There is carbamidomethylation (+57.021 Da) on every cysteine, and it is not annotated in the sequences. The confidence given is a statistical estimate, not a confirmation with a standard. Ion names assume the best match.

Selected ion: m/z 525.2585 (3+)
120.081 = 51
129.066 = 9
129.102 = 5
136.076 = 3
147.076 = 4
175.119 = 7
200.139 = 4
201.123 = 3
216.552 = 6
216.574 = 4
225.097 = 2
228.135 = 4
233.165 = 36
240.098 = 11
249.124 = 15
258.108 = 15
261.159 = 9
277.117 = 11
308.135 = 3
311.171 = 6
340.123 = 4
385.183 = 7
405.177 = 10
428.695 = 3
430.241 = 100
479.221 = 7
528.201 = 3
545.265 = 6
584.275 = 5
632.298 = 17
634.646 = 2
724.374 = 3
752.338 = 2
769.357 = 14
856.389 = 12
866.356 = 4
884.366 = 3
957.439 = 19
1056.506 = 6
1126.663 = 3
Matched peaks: 175.119 y1, 430.241 y4, 545.265 y5, 632.298 y6, 769.357 y7, 385.183 y7++, 856.389 y8, 428.695 y8++, 957.439 y9, 479.221 y9++, 1056.506 y10, 261.159 b2, 308.135 y6-NH3++, 752.338 y7-NH3, 584.275 y11-NH3++, 233.165 a2, 200.139 internal QV-CO, 201.123 internal VT, 225.097 internal SH, 228.135 internal QV, 240.098 internal EQ-H2O, 249.124 internal FE-CO, 258.108 internal EQ, 277.117 internal FE, 340.123 internal HSD, 405.177 internal FEQ, 120.081 imm. F
Top hit: IFEQVTSHSDPASR (99%)
Error: +0.3 ppm; Species: Aspergillus fumigatus; Residues whose order the peaks leave open: I1-F2, E3-Q4, P11-S13

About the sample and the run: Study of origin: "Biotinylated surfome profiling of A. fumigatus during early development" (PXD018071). Sample organism: Aspergillus fumigatus CEA10. The sample: strain: CEA10; extract: SDS buffer extract. Digestion protease: trypsin. MS instrument: Q Exactive HF.